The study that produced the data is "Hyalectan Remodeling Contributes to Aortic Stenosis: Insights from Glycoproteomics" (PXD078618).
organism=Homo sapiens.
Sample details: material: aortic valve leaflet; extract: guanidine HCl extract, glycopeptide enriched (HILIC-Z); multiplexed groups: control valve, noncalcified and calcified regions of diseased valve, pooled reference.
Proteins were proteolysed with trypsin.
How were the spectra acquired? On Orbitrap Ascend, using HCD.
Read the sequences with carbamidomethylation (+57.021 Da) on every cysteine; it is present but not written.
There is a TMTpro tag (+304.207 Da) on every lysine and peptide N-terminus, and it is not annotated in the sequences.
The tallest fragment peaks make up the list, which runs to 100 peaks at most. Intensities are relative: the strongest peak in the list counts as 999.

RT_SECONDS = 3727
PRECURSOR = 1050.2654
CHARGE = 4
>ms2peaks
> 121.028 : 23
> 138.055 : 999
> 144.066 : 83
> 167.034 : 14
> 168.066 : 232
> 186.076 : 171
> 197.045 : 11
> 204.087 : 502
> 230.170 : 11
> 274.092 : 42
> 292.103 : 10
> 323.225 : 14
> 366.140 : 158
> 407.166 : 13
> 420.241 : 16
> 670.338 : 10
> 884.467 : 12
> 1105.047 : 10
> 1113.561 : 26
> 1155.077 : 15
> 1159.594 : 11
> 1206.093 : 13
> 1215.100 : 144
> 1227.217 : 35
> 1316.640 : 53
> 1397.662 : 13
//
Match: no reliable match